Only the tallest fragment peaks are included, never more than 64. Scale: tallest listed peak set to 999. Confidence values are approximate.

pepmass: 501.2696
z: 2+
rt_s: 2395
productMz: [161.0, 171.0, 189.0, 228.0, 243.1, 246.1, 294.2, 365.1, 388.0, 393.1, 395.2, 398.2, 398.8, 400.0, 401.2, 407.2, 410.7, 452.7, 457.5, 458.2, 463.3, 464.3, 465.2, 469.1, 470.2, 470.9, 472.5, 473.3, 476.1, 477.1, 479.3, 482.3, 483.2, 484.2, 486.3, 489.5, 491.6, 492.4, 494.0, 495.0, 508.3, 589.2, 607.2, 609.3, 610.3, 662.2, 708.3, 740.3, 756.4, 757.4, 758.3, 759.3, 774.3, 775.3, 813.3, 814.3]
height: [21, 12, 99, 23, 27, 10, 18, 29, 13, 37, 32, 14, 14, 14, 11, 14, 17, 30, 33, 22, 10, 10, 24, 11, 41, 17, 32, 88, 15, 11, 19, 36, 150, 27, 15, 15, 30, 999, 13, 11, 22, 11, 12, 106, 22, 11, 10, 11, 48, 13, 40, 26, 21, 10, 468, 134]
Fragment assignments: y3 (395.2); y4 (508.3); y5 (609.3); y6 (756.4); y7 (813.3); b2 (189.0); b4 (393.1); b3-H2O (228.0); a2 (161.0); a4 (365.1); prec-H2O^2+ (492.4); y5 M+1 (610.3); y6 M+1 (757.4); y7 M+1 (814.3)
Putative peptide: STGFTLTFK, 99%
Modified residues: none
Chemical formula: C47H72N10O14
Calculated monoisotopic mass: 1000.5229 Da
Precursor mass error: +1.7 ppm
Share of listed intensity explained: 68%
Cleavages seen: 5 of 8
Observed mass: 1000.525 Da
Peptide ends: one end was not made by the enzyme
Residues the ladder does not order: S1-T2, T7-K9

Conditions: Instrument: Orbitrap Fusion ETD, CID. The fragment scans are low resolution (about ±0.5 m/z). Sample: chemically synthesised peptides.